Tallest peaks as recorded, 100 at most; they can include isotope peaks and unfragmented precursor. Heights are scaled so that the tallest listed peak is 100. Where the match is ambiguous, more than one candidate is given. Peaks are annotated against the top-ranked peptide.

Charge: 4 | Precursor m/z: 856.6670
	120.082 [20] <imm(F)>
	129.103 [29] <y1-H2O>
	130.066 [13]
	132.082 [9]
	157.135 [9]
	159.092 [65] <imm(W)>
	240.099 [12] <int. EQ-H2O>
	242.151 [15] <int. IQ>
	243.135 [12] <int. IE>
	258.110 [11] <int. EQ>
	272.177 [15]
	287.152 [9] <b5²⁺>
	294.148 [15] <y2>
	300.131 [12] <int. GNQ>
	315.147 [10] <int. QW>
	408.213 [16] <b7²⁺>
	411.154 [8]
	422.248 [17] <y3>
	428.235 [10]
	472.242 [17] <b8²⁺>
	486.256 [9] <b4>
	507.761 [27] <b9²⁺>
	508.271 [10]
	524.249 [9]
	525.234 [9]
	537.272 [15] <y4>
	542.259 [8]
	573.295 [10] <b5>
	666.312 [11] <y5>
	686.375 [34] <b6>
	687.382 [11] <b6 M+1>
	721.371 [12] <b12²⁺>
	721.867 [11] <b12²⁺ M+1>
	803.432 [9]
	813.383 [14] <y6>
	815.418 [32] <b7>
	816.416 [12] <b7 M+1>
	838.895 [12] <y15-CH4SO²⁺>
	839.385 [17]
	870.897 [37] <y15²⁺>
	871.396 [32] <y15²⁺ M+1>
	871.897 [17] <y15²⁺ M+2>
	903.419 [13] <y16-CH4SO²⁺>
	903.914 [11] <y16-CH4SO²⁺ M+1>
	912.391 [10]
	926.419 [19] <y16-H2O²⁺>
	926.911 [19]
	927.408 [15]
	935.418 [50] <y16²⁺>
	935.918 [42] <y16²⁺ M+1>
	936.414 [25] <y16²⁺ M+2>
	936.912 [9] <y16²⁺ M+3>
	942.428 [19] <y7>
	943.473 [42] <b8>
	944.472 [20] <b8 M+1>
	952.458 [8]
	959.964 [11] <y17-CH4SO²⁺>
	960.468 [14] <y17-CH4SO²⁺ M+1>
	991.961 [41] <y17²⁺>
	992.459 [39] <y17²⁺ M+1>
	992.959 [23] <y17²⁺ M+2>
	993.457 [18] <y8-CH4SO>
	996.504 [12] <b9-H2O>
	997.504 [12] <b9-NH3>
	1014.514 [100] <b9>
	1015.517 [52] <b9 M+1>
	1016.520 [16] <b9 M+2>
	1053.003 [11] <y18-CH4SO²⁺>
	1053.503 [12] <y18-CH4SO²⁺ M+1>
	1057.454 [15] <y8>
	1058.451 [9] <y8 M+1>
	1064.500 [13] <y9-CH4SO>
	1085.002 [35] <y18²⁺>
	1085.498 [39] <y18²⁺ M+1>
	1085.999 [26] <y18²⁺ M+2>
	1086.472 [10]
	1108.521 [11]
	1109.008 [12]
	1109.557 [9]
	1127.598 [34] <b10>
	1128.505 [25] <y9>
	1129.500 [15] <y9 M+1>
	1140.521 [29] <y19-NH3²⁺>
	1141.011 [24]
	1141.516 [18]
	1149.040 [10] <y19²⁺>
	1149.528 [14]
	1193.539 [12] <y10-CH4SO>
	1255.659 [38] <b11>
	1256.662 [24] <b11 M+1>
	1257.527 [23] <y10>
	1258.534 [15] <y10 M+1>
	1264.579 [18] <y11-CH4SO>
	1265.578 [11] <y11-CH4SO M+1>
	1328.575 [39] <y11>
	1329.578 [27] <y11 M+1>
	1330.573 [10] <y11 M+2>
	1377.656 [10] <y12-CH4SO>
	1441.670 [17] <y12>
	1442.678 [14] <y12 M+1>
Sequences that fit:
#1 KIEDSIEQAIQWLEGNQLAEADEFEDKM[+15.9949]K	confident, 99%
Mods: oxidation on M28
Elemental formula: C148H231N37O54S
Theoretical neutral mass: 3422.6188 Da
Error: +5.9 ppm
Matched intensity: 86%
Neutral mass: 3422.639 Da

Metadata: Sample source (organism): Arabidopsis thaliana. Experimental condition: strain: Col-0; genotype: wild type; material: seedlings (cotyledons); treatment: none (no lincomycin); time: 6 days after sowing; extract: soluble protein fraction. Cleavage enzyme: trypsin. Instrument of acquisition: Q Exactive.